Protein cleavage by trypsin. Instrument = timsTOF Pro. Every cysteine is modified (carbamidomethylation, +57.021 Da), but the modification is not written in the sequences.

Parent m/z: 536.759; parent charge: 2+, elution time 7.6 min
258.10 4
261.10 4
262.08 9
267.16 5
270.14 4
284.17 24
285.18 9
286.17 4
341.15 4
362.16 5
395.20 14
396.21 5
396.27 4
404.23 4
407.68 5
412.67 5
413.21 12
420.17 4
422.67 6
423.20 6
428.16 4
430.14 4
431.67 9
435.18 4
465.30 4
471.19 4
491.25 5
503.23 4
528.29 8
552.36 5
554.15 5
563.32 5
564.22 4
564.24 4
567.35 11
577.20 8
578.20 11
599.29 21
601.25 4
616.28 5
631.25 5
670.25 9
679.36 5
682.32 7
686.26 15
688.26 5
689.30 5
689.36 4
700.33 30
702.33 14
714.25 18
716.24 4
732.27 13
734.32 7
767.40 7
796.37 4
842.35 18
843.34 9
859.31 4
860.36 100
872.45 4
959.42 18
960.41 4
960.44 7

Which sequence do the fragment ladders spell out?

At charge 2+, a precursor m/z of 536.759 gives a neutral mass of 1071.503 Da.

y fragments, read from the C-terminus, starting with one water and one proton (19.018):
y2 284.17: +265.15 = a gap that could be H + K
y3 413.21: +129.04 = E
y4 599.29: +186.08 = W
y5 700.33: +101.04 = T
y6 860.36: +160.03 = C(+57.02)
y7 959.42: +99.06 = V
Intact peptide (MH+) less the final y ion: 113.09 = L/I

Result: LVCTWE<gap 265.15>, incomplete where a mass is shown. Each L may be isoleucine.

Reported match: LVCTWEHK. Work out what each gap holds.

- HK: calculated 265.154, observed 265.15
Whole peptide: calculated 1071.517 Da, measured 1071.503.

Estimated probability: 99%
Assigned peaks: 860.36 (y6), 700.33 (y5), 284.17 (y2), 599.29 (y4), 842.35 (y6-H2O), 959.42 (y7), 395.20 (y3-H2O), 413.21 (y3), 843.34 (y6-NH3), 262.08 (CT internal), 577.20 (CTWE internal), 682.32 (y5-H2O)